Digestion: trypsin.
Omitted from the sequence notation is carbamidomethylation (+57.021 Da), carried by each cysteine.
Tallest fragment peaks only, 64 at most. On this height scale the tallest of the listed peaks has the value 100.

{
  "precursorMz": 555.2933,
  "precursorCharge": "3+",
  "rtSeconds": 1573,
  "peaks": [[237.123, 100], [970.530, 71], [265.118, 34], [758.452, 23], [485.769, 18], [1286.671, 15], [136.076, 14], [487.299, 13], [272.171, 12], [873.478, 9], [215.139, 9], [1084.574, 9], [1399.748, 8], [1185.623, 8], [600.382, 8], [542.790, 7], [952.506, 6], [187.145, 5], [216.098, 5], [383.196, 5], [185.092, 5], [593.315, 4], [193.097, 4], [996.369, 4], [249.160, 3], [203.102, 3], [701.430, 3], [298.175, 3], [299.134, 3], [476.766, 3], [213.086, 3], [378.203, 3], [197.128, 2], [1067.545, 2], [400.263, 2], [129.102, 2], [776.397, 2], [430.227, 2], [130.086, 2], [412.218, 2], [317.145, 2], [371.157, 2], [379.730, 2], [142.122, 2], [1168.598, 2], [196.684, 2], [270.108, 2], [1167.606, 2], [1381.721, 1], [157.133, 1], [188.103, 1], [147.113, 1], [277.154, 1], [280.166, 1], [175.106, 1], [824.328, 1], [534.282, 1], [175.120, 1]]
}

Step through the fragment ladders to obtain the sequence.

The precursor at m/z 555.2933 with charge 3+ has a neutral mass of 1662.858 Da.

y series read C-terminus first; origin at water plus a proton (19.018):
y1 175.120: +156.102 = R
y2 272.171: +97.051 = P
y3 400.263: +128.092 = K
y4 487.299: +87.036 = S
y5 600.382: +113.083 = L/I
y6 701.430: +101.048 = T
y7 758.452: +57.022 = G
y8 873.478: +115.026 = D
y9 970.530: +97.052 = P
y10 1084.574: +114.044 = N
y11 1185.623: +101.049 = T
y12 1286.671: +101.048 = T
y13 1399.748: +113.077 = L/I
Difference between MH+ and the last y ion: 264.12 = a gap that fits T + Y (order open)

b ions, from the N-terminus, starting at a proton (1.007):
b2 265.118: +264.111 = a gap that fits T + Y (order open)
b3 378.203: +113.085 = L/I

The steps fix (264.111 Da)LTTNPDGTLSKPR, where a mass stands for residues that they leave open. L stands for leucine or isoleucine, which have the same mass.

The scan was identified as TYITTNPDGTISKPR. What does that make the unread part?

The gap of 264.111 is TY, calculated 264.111.
The whole peptide comes to 1662.858 Da, against 1662.858 measured.

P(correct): 99%
Peak identities: a2 237.123 | y9 970.530 | b2 265.118 | y7 758.452 | y9 2+ 485.769 | y12 1286.671 | imm(Y) 136.076 | y4 487.299 | y2 272.171 | y8 873.478 | IT internal 215.139 | y10 1084.574 | y13 1399.748 | y11 1185.623 | y5 600.382 | y10 2+ 542.790 | IT-CO internal 187.145 | TN internal 216.098 | PD-CO internal 185.092 | y11 2+ 593.315 | YI-CO internal 249.160 | TT internal 203.102 | y6 701.430 | TTN-H2O internal 299.134 | y9-H2O 2+ 476.766 | PD internal 213.086 | b3 378.203 | IT-H2O internal 197.128 | y10-NH3 1067.545 | y3 400.263 | ITTN internal 430.227 | TTN internal 317.145 | PDGT internal 371.157 | y7 2+ 379.730 | y11-NH3 1168.598 | PDG internal 270.108 | y11-H2O 1167.606 | TN-CO internal 188.103 | YI internal 277.154 | TT-CO internal 175.106 | y10-NH3 2+ 534.282 | y1 175.120